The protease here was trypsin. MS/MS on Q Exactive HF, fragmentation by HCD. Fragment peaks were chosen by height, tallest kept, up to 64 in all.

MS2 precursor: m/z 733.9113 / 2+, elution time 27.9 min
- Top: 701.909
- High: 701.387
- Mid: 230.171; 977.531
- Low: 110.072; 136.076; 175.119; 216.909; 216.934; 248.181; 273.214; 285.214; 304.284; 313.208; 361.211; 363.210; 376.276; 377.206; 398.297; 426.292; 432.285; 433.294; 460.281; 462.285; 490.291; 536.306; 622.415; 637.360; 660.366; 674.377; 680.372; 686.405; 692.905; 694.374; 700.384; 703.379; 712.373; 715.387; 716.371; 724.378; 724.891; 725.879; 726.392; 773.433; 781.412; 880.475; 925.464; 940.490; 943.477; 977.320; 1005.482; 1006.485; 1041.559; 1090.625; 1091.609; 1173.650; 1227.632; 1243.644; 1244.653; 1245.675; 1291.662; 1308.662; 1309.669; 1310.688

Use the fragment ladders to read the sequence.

Precursor m/z 733.9113 at 2+ works out to 1465.808 Da neutral mass.

The y series goes from the C-terminus, and its starting value is water plus a proton (19.018):
y1 376.276: +357.258 = K(+229.16)
y2 536.306: +160.030 = C(+57.02)
y3 637.360: +101.054 = T
y4 694.374: +57.014 = G
y5 781.412: +87.038 = S
y6 880.475: +99.063 = V
y7 977.531: +97.056 = P
y8 1090.625: +113.094 = L/I
The whole peptide (MH+) lies 376.19 above the last y ion, matching M(+15.99) with the terminal +229.16

Take a proton (1.007) as the start and read the b series from the N-terminus:
b1 377.206: +376.199 = M(+15.99) with the terminal +229.16
b2 490.291: +113.085 = L/I
b4 686.405: +196.114 = possibly P + V (order not shown)
b5 773.433: +87.028 = S

Result: (tmt)-M(ox)LPVSGTC(cam)K(tmt), 1465.804 Da (calculated). The masses do not tell L from I, so that choice is not read from the ladders.

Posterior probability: 99%
Fragment annotation: 230.171 (whole tag), 376.276 (y1), 377.206 (b1), 426.292 (b2-64), 490.291 (b2), 536.306 (y2), 622.415 (b4-64), 637.360 (y3), 686.405 (b4), 694.374 (y4), 701.909 (precursor-64^2), 724.891 (precursor-18^2), 773.433 (b5), 781.412 (y5), 880.475 (y6), 977.531 (y7), 1090.625 (y8)